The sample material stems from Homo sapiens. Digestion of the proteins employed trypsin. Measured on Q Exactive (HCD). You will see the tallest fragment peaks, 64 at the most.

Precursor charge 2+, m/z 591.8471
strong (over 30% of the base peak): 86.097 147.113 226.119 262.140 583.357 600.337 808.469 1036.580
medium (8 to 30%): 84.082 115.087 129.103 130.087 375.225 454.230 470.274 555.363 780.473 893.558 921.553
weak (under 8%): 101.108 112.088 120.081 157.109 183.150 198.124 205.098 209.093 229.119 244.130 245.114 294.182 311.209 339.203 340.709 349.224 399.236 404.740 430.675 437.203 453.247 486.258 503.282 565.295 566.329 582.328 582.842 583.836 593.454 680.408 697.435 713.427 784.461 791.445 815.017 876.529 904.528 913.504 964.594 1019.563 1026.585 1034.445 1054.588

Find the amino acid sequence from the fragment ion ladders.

The neutral mass is 1181.680 Da for the 2+ precursor at m/z 591.8471.

y ladder from the C-terminus, baseline water + proton = 19.018:
y1 147.113: +128.095 = K
y2 262.140: +115.027 = D
y3 375.225: +113.085 = L/I
y4 503.282: +128.057 = Q
y5 600.337: +97.055 = P
y6 713.427: +113.090 = L/I
y7 784.461: +71.034 = A
y8 913.504: +129.043 = E
y9 1026.585: +113.081 = L/I
Last y ion to MH+: 156.10 = R

Reading the b ions from the N-terminus, with a proton (1.007) as the start:
b? 399.236: +398.229 = residues left unassigned
b? 470.274: +71.038 = A
b? 583.357: +113.083 = L/I
b? 680.408: +97.051 = P
b? 808.469: +128.061 = Q
b? 921.553: +113.084 = L/I
b? 1036.580: +115.027 = D
Last b ion to whole peptide (MH+, less water): 128.10 = K

Peptide matched to the spectrum: RIEAIPQIDK, computed mass 1181.677 Da. Caveat: nothing in these steps tells L from I.

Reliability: confident
Matched peaks: 84.082 -> immonium K-17, 86.097 -> immonium L/I, 101.108 -> immonium K, 112.088 -> immonium R-17, 129.103 -> y1-18, 130.087 -> y1-17, 147.113 -> y1, 198.124 -> int(PQ-28), 226.119 -> int(PQ), 229.119 -> int(ID), 244.130 -> y2-18, 245.114 -> y2-17, 262.140 -> y2, 339.203 -> int(IPQ), 340.709 -> b6^2+, 375.225 -> y3, 399.236 -> b3, 404.740 -> b7^2+, 453.247 -> b4-17, 454.230 -> int(PQID), 470.274 -> b4, 486.258 -> y4-17, 503.282 -> y4, 555.363 -> a5, 566.329 -> b5-17, 582.328 -> y5-18, 582.842 -> parent-18^2+, 583.357 -> b5, 600.337 -> y5, 680.408 -> b6, 713.427 -> y6, 780.473 -> a7, 784.461 -> y7, 791.445 -> b7-17, 808.469 -> b7, 893.558 -> a8, 904.528 -> b8-17, 913.504 -> y8, 921.553 -> b8, 1019.563 -> b9-17, 1026.585 -> y9, 1036.580 -> b9